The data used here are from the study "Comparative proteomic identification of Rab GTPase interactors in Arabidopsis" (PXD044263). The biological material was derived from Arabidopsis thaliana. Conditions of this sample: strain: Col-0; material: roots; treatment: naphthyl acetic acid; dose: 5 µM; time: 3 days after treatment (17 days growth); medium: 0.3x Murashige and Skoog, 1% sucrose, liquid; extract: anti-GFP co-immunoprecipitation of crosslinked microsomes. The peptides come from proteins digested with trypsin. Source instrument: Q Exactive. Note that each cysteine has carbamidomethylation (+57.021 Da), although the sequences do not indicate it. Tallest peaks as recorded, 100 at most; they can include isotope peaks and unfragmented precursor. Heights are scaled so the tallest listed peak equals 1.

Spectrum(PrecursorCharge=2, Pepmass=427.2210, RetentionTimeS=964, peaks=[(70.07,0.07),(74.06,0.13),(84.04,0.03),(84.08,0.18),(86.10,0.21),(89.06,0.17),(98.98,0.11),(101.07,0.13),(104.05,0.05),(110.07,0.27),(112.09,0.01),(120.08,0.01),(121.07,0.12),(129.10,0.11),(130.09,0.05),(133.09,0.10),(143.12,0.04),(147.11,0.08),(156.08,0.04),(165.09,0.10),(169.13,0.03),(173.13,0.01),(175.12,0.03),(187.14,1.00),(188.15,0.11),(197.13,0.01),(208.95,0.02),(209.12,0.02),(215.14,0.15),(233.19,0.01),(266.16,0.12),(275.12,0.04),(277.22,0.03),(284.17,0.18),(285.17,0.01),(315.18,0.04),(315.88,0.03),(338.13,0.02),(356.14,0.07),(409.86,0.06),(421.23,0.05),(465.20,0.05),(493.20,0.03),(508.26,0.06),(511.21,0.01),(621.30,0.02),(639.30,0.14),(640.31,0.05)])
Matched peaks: 147.11 (y1+ +K) | 284.17 (y2+ +H) | 421.23 (y3+ +H) | 508.26 (y4+ +S) | 639.30 (y5+ +M) | 215.14 (b2+ +TL) | 129.10 (y1-H2O+) | 130.09 (y1-NH3+) | 266.16 (y2-H2O+) | 621.30 (y5-H2O+) | 197.13 (b2-H2O+) | 74.06 (a1+) | 187.14 (a2+) | 275.12 (HH internal) | 338.13 (MSH-H2O internal) | 356.14 (MSH internal) | 493.20 (MSHH internal) | 84.08 (imm K-NH3) | 86.10 (imm L/I) | 104.05 (imm M) | 110.07 (imm H) | 188.15 (a2+ iso1) | 285.17 (y2+ iso1) | 640.31 (y5+ iso1)
Top candidate: TLMSHHK [99%]
Formula: C36H60N12O10S | Explained intensity: 71% | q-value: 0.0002 | Observed mass: 852.427 Da | Order not fixed by the main ion series: T1-L2